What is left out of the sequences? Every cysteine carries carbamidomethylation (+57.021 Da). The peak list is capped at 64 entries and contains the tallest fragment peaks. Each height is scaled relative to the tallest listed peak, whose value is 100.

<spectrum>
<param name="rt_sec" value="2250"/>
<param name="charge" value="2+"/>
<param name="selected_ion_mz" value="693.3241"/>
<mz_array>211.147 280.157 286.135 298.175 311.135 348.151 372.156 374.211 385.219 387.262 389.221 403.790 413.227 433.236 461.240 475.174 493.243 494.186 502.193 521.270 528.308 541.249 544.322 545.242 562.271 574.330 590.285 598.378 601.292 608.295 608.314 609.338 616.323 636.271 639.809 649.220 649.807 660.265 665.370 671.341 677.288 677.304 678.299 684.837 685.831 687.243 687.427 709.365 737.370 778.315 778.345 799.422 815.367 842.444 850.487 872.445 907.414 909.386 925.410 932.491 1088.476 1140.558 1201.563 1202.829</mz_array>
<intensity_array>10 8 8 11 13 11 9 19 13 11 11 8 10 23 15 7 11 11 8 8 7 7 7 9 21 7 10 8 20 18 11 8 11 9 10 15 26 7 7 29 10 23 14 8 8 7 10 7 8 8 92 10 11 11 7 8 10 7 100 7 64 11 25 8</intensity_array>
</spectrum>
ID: SPLYFTDCNLR (50%); else SPIYFTDCNLR (50%)
The sequence fits with Ile and with Leu.
Annotated peaks under the best match: {"y4": 562.271, "y5": 677.304, "y6": 778.345, "y7": 925.410, "y8": 1088.476, "y9": 1201.563, "y9 2+": 601.292, "y10 2+": 649.807, "b3": 298.175, "b4": 461.240, "b5": 608.314, "b6": 709.365, "y3-NH3": 385.219, "y4-NH3": 545.242, "y5-NH3": 660.265, "y7-H2O": 907.414, "int PLYF": 521.270}

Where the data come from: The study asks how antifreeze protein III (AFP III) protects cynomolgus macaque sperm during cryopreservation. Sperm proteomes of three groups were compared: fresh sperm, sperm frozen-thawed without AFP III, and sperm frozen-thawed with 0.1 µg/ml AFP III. The sample: organism: Macaca fascicularis; material: sperm. Digestion of the proteins employed trypsin. Spectrometer: timsTOF Pro.